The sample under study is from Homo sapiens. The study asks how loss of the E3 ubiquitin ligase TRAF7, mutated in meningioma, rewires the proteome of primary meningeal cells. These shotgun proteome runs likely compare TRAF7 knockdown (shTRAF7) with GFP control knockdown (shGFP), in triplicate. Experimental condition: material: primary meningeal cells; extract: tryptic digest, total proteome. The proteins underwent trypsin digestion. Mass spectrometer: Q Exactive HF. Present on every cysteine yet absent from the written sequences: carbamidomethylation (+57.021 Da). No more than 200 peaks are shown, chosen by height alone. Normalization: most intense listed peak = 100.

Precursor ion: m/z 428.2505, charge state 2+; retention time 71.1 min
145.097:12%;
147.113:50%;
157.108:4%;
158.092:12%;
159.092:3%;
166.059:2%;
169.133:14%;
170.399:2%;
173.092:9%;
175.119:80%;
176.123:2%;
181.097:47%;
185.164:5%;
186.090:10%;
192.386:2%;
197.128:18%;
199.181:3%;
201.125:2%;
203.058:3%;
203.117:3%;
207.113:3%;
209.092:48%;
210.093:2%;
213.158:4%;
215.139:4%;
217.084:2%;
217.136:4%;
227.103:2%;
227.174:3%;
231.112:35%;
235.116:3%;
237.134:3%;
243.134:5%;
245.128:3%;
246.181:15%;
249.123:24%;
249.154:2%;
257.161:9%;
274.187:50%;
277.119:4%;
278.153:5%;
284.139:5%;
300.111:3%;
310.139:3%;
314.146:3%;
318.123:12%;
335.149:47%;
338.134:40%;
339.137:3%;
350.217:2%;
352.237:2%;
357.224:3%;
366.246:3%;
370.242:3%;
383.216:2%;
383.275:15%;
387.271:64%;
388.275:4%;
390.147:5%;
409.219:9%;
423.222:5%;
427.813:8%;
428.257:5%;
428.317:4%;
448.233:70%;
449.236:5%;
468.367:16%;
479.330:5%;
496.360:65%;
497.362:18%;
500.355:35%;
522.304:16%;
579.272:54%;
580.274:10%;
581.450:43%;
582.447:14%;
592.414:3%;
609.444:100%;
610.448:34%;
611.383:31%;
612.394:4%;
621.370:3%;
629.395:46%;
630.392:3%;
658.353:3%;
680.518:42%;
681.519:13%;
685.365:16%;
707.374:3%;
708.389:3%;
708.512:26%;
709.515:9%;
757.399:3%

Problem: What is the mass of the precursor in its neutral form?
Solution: Using (m/z − 1.00728) × 2, the mass is 854.486 Da.

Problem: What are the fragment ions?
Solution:
175.119 → y1
274.187 → y2
387.271 → y3
500.355 → y4
629.395 → y5
227.103 → b2
157.108 → y1-H2O
158.092 → y1-NH3
257.161 → y2-NH3
370.242 → y3-NH3
611.383 → y5-H2O
209.092 → b2-H2O
338.134 → b3-H2O
176.123 → y1+i
210.093 → b2-H2O+i
339.137 → b3-H2O+i
388.275 → y3+i

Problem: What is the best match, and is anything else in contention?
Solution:
  EPELLVR: almost certain, 99%

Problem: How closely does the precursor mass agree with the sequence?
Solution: The error is +0.3 ppm relative to the theoretical m/z of 428.2504.